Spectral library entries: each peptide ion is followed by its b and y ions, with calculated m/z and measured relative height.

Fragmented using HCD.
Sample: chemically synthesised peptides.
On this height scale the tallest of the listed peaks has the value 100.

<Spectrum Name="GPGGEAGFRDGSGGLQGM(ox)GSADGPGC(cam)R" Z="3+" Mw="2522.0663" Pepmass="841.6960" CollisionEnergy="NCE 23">
<x>155.081 175.119 212.103 269.124 398.167 469.204 489.224 512.203 526.226 540.714 546.245 604.743 658.305 661.272 673.294 689.796 718.306 722.334 732.309 750.845 790.333 819.341 824.363 829.395 852.873 876.363 896.389 925.897 931.908 944.422 989.421 999.431 1001.444 1017.932 1023.398 1027.942 1063.461 1080.420 1088.476 1127.982 1145.497 1156.493 1185.003 1202.518 1208.478 1315.603 1443.661</x>
<height>15 8 10 13 27 20 19 8 6 40 100 39 32 42 8 11 16 97 37 23 33 33 78 13 19 76 23 15 28 18 53 15 9 9 19 67 75 79 9 23 9 7 41 9 23 28 21</height>
<ann>"b2" "y1" "b3" "b4" "b5" "b6" "y4" "y10^2" "b7" "y11^2" "y5" "y12^2" "b15^2" "y6" "b8" "y14^2" "y15^2" "b16^2" "y7" "b17^2" "y17^2" "y8" "b18^2" "b9" "b19^2" "y9" "b20^2" "y19^2" "b21^2" "b10" "b22^2" "y20^2" "b11" "b23^2" "y10" "y21^2" "y22^2" "y11" "b12" "y23^2" "b13" "y24^2" "y25^2" "b14" "y12" "b15" "b16"</ann>
</Spectrum>

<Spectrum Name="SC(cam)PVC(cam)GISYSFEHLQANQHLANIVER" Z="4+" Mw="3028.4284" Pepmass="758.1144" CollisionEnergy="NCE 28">
<x>175.119 248.070 304.162 345.123 403.230 444.191 476.272 516.314 540.301 548.297 597.323 630.357 632.841 669.345 701.394 723.699 752.710 790.405 809.412 814.478 821.942 862.755 886.464 895.778 928.129 951.537 952.446 959.998 1003.514 1085.045 1128.561 1213.614 1264.676 1293.630</x>
<height>9 73 3 4 4 6 7 6 10 4 2 8 7 3 22 5 29 6 27 12 10 62 7 12 100 4 8 7 12 4 21 10 3 16</height>
<ann>"y1" "b2" "y2" "b3" "y3" "b4" "y8^2" "y4" "y9^2" "y14^3" "y10^2" "y5" "y11^2" "y17^3" "y6" "y18^3" "y19^3" "y20^3" "y21^3" "y7" "y14^2" "y22^3" "y15^2" "y23^3" "y24^3" "y8" "b25^3" "y16^2" "y17^2" "y18^2" "y19^2" "y21^2" "y11" "y22^2"</ann>
</Spectrum>

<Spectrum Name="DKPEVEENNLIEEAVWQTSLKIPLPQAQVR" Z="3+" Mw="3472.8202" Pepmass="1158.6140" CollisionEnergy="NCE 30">
<x>175.119 244.129 470.225 473.283 569.293 631.901 705.841 725.941 770.362 789.970 805.881 827.378 883.010 908.531 932.544 941.421 968.062 1012.484 1021.615 1097.105 1149.710 1163.066 1210.189 1262.794 1281.632 1283.655 1324.232 1349.826 1388.724 1388.753 1410.675 1450.874 1453.275 1615.856 1709.823</x>
<height>6 8 4 2 8 2 2 5 2 2 5 6 7 100 3 4 4 2 26 7 14 2 6 4 6 8 7 4 6 6 3 7 7 2 3</height>
<ann>"y1" "b2" "b4" "y4" "b5" "y11^2" "b12^2" "y13^2" "b13^2" "y14^2" "b14^2" "b7" "y15^2" "y8" "y16^2" "b8" "y17^2" "b17^2" "y9" "y19^2" "y10" "b20^2" "y21^2" "y11" "b11" "b22^2" "y23^2" "y12" "b24^2" "y24^2" "b12" "y13" "y25^2" "y28^2" "b15"</ann>
</Spectrum>

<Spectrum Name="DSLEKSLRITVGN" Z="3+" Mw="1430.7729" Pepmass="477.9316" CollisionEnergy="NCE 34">
<x>133.061 190.082 203.066 289.151 316.150 445.193 465.256 521.798 558.822 572.322 615.364 621.856 650.367 659.383 660.320 859.500 929.505 1143.637</x>
<height>100 26 20 2 7 8 27 9 10 45 16 9 25 1 1 2 2 2</height>
<ann>"y1" "y2" "b2" "y3" "b3" "b4" "b8^2" "b9^2" "y10^2" "b10^2" "y11^2" "b11^2" "b12^2" "y6" "b6" "y8" "b8" "b10"</ann>
</Spectrum>

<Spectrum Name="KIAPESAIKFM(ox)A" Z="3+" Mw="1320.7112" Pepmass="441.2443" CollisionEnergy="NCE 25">
<x>237.090 313.173 313.223 348.691 384.159 410.276 512.254 539.319 543.321 625.338 626.351 696.375 697.388 783.407 810.472</x>
<height>7 14 32 8 17 34 63 54 35 100 68 30 38 36 8</height>
<ann>"y2" "y5^2" "b3" "y6^2" "y3" "b4" "y4" "b5" "b10^2" "y5" "b6" "y6" "b7" "y7" "b8"</ann>
</Spectrum>

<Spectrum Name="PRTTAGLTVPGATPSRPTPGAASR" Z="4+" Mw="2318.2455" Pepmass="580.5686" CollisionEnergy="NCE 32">
<x>175.119 262.151 279.653 292.661 333.188 349.203 355.209 366.200 399.727 449.261 456.257 456.754 461.247 474.920 500.270 507.943 527.294 548.797 558.299 584.315 599.320 634.839 663.350 697.399 704.383 711.876 756.400 761.410 782.434 798.447 811.934 897.515</x>
<height>2 1 1 1 1 2 1 1 6 1 1 1 1 48 1 1 1 13 1 5 6 6 21 6 1 100 1 2 2 9 1 11</height>
<ann>"y1" "y2" "y6^2" "b6^2" "y3" "b7^2" "b3" "y11^3" "b8^2" "b9^2" "b4" "y9^2" "y5" "y15^3" "y10^2" "y16^3" "b5" "y11^2" "y6" "b6" "y12^2" "y13^2" "y14^2" "b7" "b15^2" "y15^2" "y8" "y16^2" "b16^2" "b8" "y17^2" "b9"</ann>
</Spectrum>

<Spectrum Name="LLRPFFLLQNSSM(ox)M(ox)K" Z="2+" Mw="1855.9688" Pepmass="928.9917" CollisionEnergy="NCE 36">
<x>147.113 227.175 294.148 383.277 444.279 500.821 528.216 621.872 627.398 774.466 887.550 1000.634 1128.693 1242.736 1329.768 1416.800</x>
<height>48 15 40 89 11 19 7 10 17 49 100 88 64 34 22 20</height>
<ann>"y1" "b2" "y2" "b3" "b7^2" "b8^2" "y4" "b10^2" "b5" "b6" "b7" "b8" "b9" "b10" "b11" "b12"</ann>
</Spectrum>

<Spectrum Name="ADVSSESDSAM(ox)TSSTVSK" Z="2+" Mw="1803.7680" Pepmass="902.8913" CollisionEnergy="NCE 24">
<x>234.145 286.140 373.172 676.278 709.373 760.325 791.305 809.859 856.408 927.445 1014.477 1129.504 1216.536 1345.579 1432.611 1519.643</x>
<height>62 40 30 24 42 40 30 31 33 37 59 32 100 45 39 46</height>
<ann>"y2" "b3" "b4" "b7" "y7" "y15^2" "b8" "y16^2" "y8" "y9" "y10" "y11" "y12" "y13" "y14" "y15"</ann>
</Spectrum>

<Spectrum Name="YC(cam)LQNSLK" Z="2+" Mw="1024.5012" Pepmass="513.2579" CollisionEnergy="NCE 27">
<x>147.113 260.197 295.169 324.101 347.229 351.711 431.726 437.185 461.272 565.244 589.330 679.287 702.414 766.319 862.445 879.403</x>
<height>7 2 1 43 4 1 17 4 11 2 24 1 100 1 35 1</height>
<ann>"y1" "y2" "y5^2" "b2" "y3" "y6^2" "y7^2" "b3" "y4" "b4" "y5" "b5" "y6" "b6" "y7" "b7"</ann>
</Spectrum>

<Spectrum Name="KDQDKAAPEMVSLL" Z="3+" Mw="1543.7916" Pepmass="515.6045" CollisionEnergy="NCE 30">
<x>132.102 244.129 245.186 332.218 372.188 487.215 492.243 557.763 607.298 615.310 650.814 686.347 707.356 757.384 983.479 1114.520</x>
<height>100 8 23 2 4 4 20 47 26 5 51 4 13 13 2 3</height>
<ann>"y1" "b2" "y2" "y3" "b3" "b4" "b9^2" "b10^2" "b11^2" "b5" "b12^2" "b6" "b13^2" "b7" "b9" "b10"</ann>
</Spectrum>